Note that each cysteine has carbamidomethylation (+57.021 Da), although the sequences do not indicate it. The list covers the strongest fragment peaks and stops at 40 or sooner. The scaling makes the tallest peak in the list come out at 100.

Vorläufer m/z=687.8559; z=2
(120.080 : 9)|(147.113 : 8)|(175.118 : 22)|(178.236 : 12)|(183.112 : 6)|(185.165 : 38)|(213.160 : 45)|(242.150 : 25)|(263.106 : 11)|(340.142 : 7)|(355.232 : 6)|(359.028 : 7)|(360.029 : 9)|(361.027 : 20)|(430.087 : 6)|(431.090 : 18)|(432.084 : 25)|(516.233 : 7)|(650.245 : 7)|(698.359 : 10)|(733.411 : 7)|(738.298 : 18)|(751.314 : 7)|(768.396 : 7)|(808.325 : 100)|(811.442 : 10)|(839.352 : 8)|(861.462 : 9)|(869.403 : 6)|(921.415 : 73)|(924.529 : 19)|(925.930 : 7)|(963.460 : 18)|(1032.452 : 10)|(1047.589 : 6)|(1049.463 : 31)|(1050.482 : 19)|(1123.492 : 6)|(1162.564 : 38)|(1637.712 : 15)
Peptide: VILQLGTCDAER
Match confidence: almost certain
Mods: only the fixed ones | Chemical formula: C57H99N17O20S | Calculated monoisotopic mass: 1373.6973 Da | Bond coverage: 7 of 11 | Organism: Trichoplusia ni
Fragment ions:
  175.118 y1
  185.165 a2
  213.160 b2
  242.150 internal-LQ
  355.232 internal-ILQ
  516.233 y9-H2O²⁺
  650.245 y5
  751.314 y6
  808.325 y7
  921.415 y8
  1032.452 y9-NH3
  1049.463 y9
  1162.564 y10

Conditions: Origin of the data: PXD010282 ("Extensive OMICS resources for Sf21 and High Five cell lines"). The study's record names Spodoptera frugiperda and Trichoplusia ni. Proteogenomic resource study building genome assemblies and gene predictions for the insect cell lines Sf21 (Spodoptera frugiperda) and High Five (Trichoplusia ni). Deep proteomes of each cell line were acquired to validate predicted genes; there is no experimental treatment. Experimental condition: strain: High Five; material: cells; extract: tryptic peptides, high pH reversed-phase prefractionated; method: MaxQuant Andromeda peak list, HCD FTMS. Protease used: trypsin. Multiply charged fragments may be listed at their singly charged m/z, since the data were charge-deconvoluted.